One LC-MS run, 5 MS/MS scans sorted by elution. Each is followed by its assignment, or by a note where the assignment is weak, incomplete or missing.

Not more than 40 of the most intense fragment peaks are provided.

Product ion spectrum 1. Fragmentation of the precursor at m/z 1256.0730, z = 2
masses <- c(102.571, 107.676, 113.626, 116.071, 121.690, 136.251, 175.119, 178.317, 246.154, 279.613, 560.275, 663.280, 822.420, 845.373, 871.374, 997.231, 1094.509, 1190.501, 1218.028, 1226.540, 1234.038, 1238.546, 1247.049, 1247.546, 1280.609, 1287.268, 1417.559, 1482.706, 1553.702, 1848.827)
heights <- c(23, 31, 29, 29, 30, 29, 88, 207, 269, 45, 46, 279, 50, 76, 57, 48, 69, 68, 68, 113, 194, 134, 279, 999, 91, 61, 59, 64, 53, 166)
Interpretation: NNYRN(+0.98)AHSATTWSGQYVGGAEAR (55%) or N(+0.98)NYRNAHSATTWSGQYVGGAEAR (20%) or NN(+0.98)YRNAHSATTWSGQYVGGAEAR (10%)
The site of the modification is ambiguous.
Fragment ions, taking the likeliest candidate:
ion	m/z
y1	175.12
y2	246.15
y6	560.28
y8	822.42
y11	1094.51
y12	1280.61
y14	1482.71
y15	1553.70
y18	1848.83
b5	663.28
b7	871.37
b15^2	845.37
p-H2O^2	1247.05
p-NH3^2	1247.55

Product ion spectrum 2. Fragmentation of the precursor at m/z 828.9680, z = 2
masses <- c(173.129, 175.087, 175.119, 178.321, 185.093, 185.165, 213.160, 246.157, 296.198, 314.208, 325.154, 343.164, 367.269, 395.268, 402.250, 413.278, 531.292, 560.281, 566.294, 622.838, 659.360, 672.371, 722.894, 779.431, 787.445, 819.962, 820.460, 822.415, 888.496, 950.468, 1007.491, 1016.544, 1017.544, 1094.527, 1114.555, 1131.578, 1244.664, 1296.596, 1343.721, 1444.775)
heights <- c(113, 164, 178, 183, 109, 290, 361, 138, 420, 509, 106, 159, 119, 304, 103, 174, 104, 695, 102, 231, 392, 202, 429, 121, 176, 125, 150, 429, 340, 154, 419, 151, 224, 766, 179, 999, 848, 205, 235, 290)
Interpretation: VLTVINQ(+0.98)TQKENLR (65%) or VLTVIN(+0.98)QTQKENLR (35%)
The site of the modification is ambiguous.
Fragment ions, taking the likeliest candidate:
ion	m/z
y1	175.12
y3	402.25
y4	531.29
y6	787.45
y7	888.50
y8	1017.54
y9	1131.58
y9^2	566.29
y10	1244.66
y10^2	622.84
y11	1343.72
y11^2	672.37
y12	1444.78
y12^2	722.89
y13^2	779.43
b2	213.16
b3	314.21
b4	413.28
y9-NH3	1114.56
b3-H2O	296.20
b4-H2O	395.27
a2	185.17
p-H2O^2	819.96
p-NH3^2	820.46

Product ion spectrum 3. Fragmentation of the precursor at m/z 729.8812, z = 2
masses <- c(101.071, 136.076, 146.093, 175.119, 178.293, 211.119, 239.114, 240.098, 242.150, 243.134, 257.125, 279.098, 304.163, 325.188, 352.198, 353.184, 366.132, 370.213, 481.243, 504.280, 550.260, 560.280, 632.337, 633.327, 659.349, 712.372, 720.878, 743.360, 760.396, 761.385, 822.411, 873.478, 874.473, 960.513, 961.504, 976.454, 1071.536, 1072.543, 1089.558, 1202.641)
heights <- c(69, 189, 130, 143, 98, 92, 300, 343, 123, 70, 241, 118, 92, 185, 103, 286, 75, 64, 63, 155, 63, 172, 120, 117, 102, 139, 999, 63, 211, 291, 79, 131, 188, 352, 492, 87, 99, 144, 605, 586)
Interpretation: QQIQ(+0.98)SIQQSIER (55%) or QQIQSIQ(+0.98)QSIER (25%) or QQIQSIQQ(+0.98)SIER (15%)
The site of the modification is ambiguous.
Fragment ions, taking the likeliest candidate:
ion	m/z
y1	175.12
y2	304.16
y4	504.28
y5	632.34
y6	760.40
y7	873.48
y8	960.51
y9	1089.56
y10	1202.64
b2	257.13
b3	370.21
y9-H2O	1071.54
b2-H2O	239.11
b2-NH3	240.10
b3-H2O	352.20
b3-NH3	353.18
b4-H2O	481.24
a1	101.07
p-H2O^2	720.88
QI internal	242.15
IQ(+0.98) internal	243.13

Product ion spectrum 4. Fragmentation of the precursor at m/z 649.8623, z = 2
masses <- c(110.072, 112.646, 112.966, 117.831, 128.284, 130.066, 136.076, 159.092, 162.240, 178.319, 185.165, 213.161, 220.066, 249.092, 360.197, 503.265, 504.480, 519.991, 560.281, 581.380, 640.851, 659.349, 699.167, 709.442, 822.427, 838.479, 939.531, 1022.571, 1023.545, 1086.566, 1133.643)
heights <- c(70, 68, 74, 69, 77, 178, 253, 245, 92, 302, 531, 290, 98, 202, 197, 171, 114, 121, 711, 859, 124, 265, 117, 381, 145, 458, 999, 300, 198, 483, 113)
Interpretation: VLM(+15.99)TQ(+0.98)QPRPVL (98%)
Fragment ions:
ion	m/z
y5	581.38
y6	709.44
y7	838.48
y8	939.53
y9	1086.57
b2	213.16
b3	360.20
y9-CH4SO	1022.57
a2	185.17
M(+15.99)T internal	249.09

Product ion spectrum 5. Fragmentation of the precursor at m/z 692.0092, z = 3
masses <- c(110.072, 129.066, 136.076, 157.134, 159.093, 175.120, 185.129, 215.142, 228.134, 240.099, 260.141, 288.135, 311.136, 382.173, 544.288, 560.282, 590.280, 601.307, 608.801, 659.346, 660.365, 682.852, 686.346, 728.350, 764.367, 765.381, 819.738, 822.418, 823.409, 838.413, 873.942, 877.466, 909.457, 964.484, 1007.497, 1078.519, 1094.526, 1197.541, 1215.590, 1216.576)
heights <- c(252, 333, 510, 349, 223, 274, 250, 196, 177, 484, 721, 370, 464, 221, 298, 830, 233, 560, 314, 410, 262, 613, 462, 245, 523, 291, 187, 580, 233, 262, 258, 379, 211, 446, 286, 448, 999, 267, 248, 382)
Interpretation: QQAAQ(+0.98)AFIHNSLYGPGTNR (65%) or QQAAQAFIHN(+0.98)SLYGPGTNR (25%)
The site of the modification is ambiguous.
Fragment ions, taking the likeliest candidate:
ion	m/z
y1	175.12
y5	544.29
y6	601.31
y7	764.37
y8	877.47
y9	964.48
y10	1078.52
y11	1215.59
y15^2	838.41
y16^2	873.94
y17^2	909.46
b11	1197.54
y14-NH3^2	765.38
b2-NH3	240.10
b3-NH3	311.14
b4-NH3	382.17
b7-H2O	728.35
b11-H2O^2	590.28
p-NH3^3	686.35
immonium H	110.07
immonium Y	136.08

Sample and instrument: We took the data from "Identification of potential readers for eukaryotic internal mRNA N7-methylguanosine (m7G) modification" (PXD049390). Organism(s): Homo sapiens. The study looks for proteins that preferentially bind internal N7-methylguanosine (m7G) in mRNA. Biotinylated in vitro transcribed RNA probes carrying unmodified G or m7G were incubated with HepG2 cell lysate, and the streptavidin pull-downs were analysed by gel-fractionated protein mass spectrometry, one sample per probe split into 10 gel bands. Conditions of this sample: strain: HepG2; material: cell lysate; extract: biotinylated RNA probe streptavidin pull-down; fraction: gel band 10. Cleavage enzyme: trypsin. Instrument: Orbitrap Fusion Lumos.